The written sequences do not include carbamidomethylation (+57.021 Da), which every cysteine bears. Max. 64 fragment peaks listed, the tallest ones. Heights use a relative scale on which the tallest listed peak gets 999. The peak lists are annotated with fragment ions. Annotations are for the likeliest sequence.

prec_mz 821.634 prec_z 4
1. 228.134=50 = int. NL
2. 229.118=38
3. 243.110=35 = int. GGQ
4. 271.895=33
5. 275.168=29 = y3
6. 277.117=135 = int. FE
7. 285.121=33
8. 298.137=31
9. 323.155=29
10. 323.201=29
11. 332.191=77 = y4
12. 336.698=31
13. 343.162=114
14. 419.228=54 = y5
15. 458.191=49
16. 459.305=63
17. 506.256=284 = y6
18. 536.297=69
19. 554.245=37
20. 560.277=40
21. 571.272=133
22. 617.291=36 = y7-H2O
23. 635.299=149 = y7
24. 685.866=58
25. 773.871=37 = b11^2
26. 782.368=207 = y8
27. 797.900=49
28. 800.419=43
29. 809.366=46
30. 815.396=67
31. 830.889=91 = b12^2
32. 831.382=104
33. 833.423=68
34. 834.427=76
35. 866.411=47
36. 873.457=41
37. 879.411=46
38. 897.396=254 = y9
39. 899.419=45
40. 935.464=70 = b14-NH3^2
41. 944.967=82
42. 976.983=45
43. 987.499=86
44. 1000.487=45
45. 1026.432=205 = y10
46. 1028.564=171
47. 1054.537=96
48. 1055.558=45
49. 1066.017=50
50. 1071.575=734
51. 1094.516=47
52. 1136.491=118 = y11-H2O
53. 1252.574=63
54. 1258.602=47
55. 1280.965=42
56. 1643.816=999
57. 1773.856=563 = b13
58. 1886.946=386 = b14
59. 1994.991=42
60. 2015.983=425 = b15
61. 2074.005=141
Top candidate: M(ox)RLEK(succ)EIETYHNLLEGGQEDFESSGAGK, 0.30 or none of these, 0.70
Observed mass: 3282.507 Da

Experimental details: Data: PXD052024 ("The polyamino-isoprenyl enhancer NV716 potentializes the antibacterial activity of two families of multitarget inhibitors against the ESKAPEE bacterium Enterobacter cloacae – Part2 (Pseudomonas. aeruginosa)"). Sample source (organism): Pseudomonas aeruginosa BWHPSA046. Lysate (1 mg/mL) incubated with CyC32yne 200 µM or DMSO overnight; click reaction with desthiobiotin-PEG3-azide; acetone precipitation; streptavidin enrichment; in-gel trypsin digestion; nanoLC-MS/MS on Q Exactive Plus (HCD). Sample details: strain: PAO1; material: total cell lysate; extract: streptavidin enrichment of desthiobiotin-clicked proteins. The protease used was trypsin. Measured on Q Exactive Plus. Where isotope peaks gave a fragment's charge, it was converted to its singly charged m/z.